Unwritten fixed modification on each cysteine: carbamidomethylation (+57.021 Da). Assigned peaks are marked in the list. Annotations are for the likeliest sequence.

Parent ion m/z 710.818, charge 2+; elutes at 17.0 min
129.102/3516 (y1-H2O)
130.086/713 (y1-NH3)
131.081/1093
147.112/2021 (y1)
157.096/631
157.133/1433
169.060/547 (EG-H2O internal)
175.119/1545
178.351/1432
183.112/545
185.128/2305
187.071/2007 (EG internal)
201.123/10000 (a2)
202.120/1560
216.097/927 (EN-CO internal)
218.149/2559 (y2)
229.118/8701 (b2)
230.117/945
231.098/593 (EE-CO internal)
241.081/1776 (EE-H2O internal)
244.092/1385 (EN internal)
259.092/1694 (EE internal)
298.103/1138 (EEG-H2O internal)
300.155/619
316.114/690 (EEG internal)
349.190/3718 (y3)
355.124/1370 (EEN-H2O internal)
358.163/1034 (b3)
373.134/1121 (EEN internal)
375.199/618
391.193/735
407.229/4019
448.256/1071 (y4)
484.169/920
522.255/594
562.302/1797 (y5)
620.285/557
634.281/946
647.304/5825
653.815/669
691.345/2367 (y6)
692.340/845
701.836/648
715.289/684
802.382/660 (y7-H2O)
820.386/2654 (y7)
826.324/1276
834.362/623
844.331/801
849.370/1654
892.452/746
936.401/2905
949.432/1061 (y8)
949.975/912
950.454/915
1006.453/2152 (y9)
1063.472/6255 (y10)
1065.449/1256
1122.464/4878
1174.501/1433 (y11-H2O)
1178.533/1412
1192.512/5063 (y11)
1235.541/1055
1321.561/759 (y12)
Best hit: VEEGGEEENVMAK 99%
Molecular formula: C57H93N15O25S
Bond coverage: 12 of 12
Precursor neutral mass: 1419.621 Da
Order not shown by the fragments: none

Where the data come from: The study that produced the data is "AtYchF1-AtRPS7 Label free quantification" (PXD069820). organism=Arabidopsis thaliana. Sample details: material: whole seedlings; time: 11 days old. Enzyme used for proteolysis: trypsin. Instrument: Orbitrap Fusion Lumos (fragmentation by HCD).